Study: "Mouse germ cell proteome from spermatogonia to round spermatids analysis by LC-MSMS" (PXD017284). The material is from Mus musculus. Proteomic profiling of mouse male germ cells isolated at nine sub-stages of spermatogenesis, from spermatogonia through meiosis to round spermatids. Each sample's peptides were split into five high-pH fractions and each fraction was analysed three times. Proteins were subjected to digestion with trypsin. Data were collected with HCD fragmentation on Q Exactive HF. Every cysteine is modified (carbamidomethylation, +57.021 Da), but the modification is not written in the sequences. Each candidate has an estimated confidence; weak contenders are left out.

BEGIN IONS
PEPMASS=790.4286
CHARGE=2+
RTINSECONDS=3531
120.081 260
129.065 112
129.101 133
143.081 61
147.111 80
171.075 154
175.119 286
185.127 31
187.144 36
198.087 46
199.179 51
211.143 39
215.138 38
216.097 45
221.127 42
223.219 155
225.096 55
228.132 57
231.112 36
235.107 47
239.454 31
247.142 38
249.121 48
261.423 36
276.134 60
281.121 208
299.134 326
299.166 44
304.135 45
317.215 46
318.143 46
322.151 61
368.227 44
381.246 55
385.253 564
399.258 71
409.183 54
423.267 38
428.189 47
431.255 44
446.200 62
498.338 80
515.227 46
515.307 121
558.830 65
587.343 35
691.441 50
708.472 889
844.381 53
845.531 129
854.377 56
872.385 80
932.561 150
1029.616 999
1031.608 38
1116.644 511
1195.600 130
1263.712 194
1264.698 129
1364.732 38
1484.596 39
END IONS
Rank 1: GASTFSPSHPLLPLR 0.99
PTMs: none | Mass error: -5.8 ppm | Share of listed intensity explained: 74% | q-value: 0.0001 | Protein match: Calmodulin-regulated spectrin-associated protein 1 (Camsap1, A2AHC3) | Location: 410-424 | Observed mass: 1578.843 Da | Residues whose order the peaks leave open: G1-A2, P10-L11, P13-L14
Fragment assignments: 120.081 -> immonium F, 129.065 -> b2, 175.119 -> y1, 198.087 -> b3-H2O, 211.143 -> int PL, 216.097 -> b3, 221.127 -> int TF-CO, 225.096 -> int SH, 231.112 -> int TF-H2O, 235.107 -> int FS, 249.121 -> int TF, 299.134 -> b4-H2O, 322.151 -> int PSH, 368.227 -> y3-NH3, 385.253 -> y3, 409.183 -> int SPSH, 423.267 -> y7 2+, 446.200 -> b5-H2O, 498.338 -> y4, 515.307 -> y9 2+, 558.830 -> y10 2+, 691.441 -> y6-NH3, 708.472 -> y6, 845.531 -> y7, 854.377 -> b9-H2O, 872.385 -> b9, 932.561 -> y8, 1029.616 -> y9, 1116.644 -> y10, 1195.600 -> b12, 1263.712 -> y11